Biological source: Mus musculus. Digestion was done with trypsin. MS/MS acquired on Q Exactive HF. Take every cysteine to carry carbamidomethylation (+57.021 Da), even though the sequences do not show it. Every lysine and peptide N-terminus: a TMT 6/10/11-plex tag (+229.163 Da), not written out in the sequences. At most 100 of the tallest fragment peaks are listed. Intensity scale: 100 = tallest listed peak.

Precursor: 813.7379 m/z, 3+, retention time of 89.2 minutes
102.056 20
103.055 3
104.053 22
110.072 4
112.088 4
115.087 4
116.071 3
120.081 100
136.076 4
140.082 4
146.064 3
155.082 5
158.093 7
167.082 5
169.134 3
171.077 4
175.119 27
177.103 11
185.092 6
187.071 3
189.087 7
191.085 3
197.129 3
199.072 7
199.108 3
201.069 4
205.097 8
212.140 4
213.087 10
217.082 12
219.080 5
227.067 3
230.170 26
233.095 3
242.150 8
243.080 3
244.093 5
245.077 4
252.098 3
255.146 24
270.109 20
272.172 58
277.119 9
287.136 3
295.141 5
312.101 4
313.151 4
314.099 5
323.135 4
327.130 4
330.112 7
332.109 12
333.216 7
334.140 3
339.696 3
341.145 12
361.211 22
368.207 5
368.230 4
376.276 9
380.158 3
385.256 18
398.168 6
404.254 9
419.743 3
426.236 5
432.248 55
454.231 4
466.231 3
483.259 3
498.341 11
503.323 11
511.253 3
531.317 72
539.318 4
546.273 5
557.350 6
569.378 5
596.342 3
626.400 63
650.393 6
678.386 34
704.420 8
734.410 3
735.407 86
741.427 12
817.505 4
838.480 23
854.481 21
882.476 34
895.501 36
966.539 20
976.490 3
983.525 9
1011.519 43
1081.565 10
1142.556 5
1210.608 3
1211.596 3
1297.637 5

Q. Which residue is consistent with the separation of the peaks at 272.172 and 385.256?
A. A difference of 113.084 is observed; it matches leucine or isoleucine (L/I), residue mass 113.084.

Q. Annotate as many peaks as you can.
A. imm(F) (120.081); b(5) (735.407); b(3) (531.317); y(6) (626.400); y(2) (272.172); b(2) (432.248); b(7) (1011.519); y(9) (895.501); b(6) (882.476); b(4) (678.386); y(1) (175.119); intact tag (230.170); y(2)-17 (255.146); y(8) (838.480); b(1) (361.211); imm(M) (104.053); a(6) (854.481); imm(E) (102.056); y(10) (966.539); int(GPD) (270.109); y(3) (385.256); int(SED) (332.109); y(7) (741.427); int(SE) (217.082); int(DAGP) (341.145); a(3) (503.323); int(FG-28) (177.103); y(4) (498.341); y(11) (1081.565); int(PD) (213.087); int(FE) (277.119); a(2) (404.254); a(7) (983.525); int(FG) (205.097); int(GAL) (242.150); int(SE-28) (189.087); a(1) (333.216); int(SE-18) (199.072); y(1)-17 (158.093); int(PD-28) (185.092); a(4) (650.393); int(DAG) (244.093); b(8) (1142.556); y(13) (1297.637); int(SED-18) (314.099); int(GP) (155.082); int(MS) (219.080); y(5) (569.378); int(ED) (245.077); int(PDGAL) (454.231); y(3)-17 (368.230); int(MS-18) (201.069); int(GPDG) (327.130); imm(R-17) (112.088); int(GFE) (334.140); int(DA) (187.071); int(ED-18) (227.067); int(MS-28) (191.085); y(8)^2 (419.743); y(12) (1210.608)

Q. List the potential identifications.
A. MAVFGFEMSEDAGPDGALLPR (99%)

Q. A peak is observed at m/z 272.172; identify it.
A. Ion: y(2). m/z: 272.172. Corresponds to the last 2 residues (PR), charge 1+.

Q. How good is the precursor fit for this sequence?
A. Using the theoretical m/z of 813.7344, one obtains an error of +4.3 ppm.